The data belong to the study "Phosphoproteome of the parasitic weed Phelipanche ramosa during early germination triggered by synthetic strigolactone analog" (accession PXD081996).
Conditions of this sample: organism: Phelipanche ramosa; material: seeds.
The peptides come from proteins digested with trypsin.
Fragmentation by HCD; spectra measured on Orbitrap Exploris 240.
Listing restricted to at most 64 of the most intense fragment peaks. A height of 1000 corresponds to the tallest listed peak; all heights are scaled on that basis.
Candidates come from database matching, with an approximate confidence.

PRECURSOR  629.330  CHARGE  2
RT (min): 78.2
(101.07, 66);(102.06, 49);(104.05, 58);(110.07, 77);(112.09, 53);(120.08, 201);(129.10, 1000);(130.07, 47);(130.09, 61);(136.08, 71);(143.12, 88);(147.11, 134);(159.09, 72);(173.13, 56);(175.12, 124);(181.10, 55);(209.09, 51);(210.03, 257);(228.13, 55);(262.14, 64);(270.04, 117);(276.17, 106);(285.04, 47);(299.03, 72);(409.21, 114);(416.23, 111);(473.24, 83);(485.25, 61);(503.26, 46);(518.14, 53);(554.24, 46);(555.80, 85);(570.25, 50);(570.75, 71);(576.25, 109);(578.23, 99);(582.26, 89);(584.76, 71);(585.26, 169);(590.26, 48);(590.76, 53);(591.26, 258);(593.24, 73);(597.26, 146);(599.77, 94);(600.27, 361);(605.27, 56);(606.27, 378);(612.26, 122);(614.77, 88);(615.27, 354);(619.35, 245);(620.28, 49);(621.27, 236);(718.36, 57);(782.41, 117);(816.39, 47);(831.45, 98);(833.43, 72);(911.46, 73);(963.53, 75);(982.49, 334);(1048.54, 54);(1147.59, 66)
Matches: {"FKAEYPIFDK": "confident"}
Modifications: none | Share of listed intensity explained: 37% | Residues the ladder does not order: P6-I7
Peak labels:
(101.07, 66) <unassigned>;(102.06, 49) <immonium E>;(104.05, 58) <unassigned>;(110.07, 77) <unassigned>;(112.09, 53) <unassigned>;(120.08, 201) <immonium F>;(129.10, 1000) <y1-H2O>;(130.07, 47) <unassigned>;(130.09, 61) <y1-NH3>;(136.08, 71) <immonium Y>;(143.12, 88) <unassigned>;(147.11, 134) <y1>;(159.09, 72) <unassigned>;(173.13, 56) <unassigned>;(175.12, 124) <unassigned>;(181.10, 55) <unassigned>;(209.09, 51) <unassigned>;(210.03, 257) <unassigned>;(228.13, 55) <unassigned>;(262.14, 64) <y2>;(270.04, 117) <unassigned>;(276.17, 106) <b2>;(285.04, 47) <unassigned>;(299.03, 72) <unassigned>;(409.21, 114) <y3>;(416.23, 111) <b7-H2O 2+>;(473.24, 83) <internal-PIFD>;(485.25, 61) <unassigned>;(503.26, 46) <unassigned>;(518.14, 53) <unassigned>;(554.24, 46) <unassigned>;(555.80, 85) <y9 2+>;(570.25, 50) <unassigned>;(570.75, 71) <unassigned>;(576.25, 109) <unassigned>;(578.23, 99) <unassigned>;(582.26, 89) <unassigned>;(584.76, 71) <unassigned>;(585.26, 169) <unassigned>;(590.26, 48) <unassigned>;(590.76, 53) <unassigned>;(591.26, 258) <unassigned>;(593.24, 73) <unassigned>;(597.26, 146) <unassigned>;(599.77, 94) <unassigned>;(600.27, 361) <unassigned>;(605.27, 56) <unassigned>;(606.27, 378) <unassigned>;(612.26, 122) <unassigned>;(614.77, 88) <unassigned>;(615.27, 354) <unassigned>;(619.35, 245) <y5>;(620.28, 49) <unassigned>;(621.27, 236) <unassigned>;(718.36, 57) <b6-H2O>;(782.41, 117) <y6>;(816.39, 47) <unassigned>;(831.45, 98) <unassigned>;(833.43, 72) <unassigned>;(911.46, 73) <y7>;(963.53, 75) <unassigned>;(982.49, 334) <y8>;(1048.54, 54) <unassigned>;(1147.59, 66) <unassigned>